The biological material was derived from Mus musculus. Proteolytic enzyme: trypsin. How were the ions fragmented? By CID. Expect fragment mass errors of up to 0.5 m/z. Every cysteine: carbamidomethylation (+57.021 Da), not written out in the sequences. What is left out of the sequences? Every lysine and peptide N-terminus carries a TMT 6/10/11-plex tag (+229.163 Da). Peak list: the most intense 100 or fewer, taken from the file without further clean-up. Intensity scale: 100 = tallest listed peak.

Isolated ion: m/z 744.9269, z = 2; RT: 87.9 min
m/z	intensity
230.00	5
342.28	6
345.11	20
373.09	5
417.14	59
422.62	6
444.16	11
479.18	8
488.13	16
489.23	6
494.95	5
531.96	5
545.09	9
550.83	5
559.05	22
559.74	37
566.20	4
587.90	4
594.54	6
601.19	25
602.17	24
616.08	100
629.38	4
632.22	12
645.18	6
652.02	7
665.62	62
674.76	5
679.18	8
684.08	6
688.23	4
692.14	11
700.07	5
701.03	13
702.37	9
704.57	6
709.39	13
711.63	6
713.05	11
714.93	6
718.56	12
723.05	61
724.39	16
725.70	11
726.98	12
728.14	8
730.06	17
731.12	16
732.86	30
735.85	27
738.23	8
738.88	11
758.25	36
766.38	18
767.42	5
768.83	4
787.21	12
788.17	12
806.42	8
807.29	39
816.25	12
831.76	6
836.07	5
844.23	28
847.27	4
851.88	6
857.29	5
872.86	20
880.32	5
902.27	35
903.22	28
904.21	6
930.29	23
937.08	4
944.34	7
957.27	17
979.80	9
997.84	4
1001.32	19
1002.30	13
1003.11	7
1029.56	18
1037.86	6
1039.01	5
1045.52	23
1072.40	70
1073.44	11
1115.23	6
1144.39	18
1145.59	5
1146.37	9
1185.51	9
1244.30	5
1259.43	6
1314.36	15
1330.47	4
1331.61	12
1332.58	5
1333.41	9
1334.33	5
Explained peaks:
417.14  y3 +LER
531.96  y4 +D
645.18  y5 +I
758.25  y6 +L
857.29  y7 +V
944.34  y8 +S
1045.52  y9 +T
1144.39  y10 +V
345.11  b1 +D
444.16  b2 +V
545.09  b3 +T
632.22  b4 +S
844.23  b6 +VL
957.27  b7 +I
1072.40  b8 +D
1185.51  b9 +L
735.85  p-H2O++
1073.44  b8 13C
Likeliest peptide: DVTSVLIDLER
Probability: 0.99
Modified residues: only the fixed ones
Elemental formula: C62[13C]4H114N15[15N]O22
Monoisotopic mass: 1487.8398 Da
Explained intensity: 26%
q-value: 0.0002
Protein match: Double-stranded RNA-specific adenosine deaminase (Adar, Q99MU3)
Protein's organism: Mus musculus
Measured neutral mass: 1487.839 Da